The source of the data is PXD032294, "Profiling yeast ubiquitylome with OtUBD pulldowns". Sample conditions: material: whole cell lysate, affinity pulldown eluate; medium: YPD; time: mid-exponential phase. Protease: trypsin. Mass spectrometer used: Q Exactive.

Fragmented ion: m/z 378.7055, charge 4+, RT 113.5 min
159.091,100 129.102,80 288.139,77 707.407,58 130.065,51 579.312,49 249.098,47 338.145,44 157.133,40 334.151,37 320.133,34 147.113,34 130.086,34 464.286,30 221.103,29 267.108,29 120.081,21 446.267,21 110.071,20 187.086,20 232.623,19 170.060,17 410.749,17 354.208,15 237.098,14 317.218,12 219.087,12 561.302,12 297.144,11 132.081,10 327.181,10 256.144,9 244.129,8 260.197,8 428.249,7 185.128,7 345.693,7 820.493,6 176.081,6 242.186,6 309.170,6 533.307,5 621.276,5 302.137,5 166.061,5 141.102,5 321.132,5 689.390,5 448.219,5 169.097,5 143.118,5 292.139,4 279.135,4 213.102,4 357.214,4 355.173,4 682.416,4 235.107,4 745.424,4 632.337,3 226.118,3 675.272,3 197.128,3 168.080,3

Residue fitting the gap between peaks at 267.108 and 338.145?
The gap comes to 71.037. The residue that fits is alanine (A), residue mass 71.037.

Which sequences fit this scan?
EHAPWALKDFGIK, confident

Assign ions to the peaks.
imm(W) 159.091
y1-H2O 129.102
y6 707.407
y5 579.312
b2-H2O 249.098
b3 338.145
int. AL-CO 157.133
b3-H2O 320.133
y1 147.113
y1-NH3 130.086
y4 464.286
b2 267.108
imm(F) 120.081
y8^2 446.267
imm(H) 110.071
y7^2 410.749
y6^2 354.208
y3 317.218
y5-H2O 561.302
int. KD 244.129
y2 260.197
int. ALKD 428.249
int. AL 185.128
y6-NH3^2 345.693
y7 820.493
y2-H2O 242.186
b5 621.276
b5-H2O^2 302.137
int. AP-CO 141.102
y6-H2O 689.390
int. KDFG 448.219
int. AP 169.097
int. LKD 357.214
int. APW 355.173

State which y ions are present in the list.
y1, y2, y3, y4, y5, y6, y7 and y8.

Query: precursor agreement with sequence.
m/z (calc) = 378.7056; error = -0.2 ppm.

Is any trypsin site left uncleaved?
Missed sites: 1, after K8.

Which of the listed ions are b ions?
b2, b3 and b5.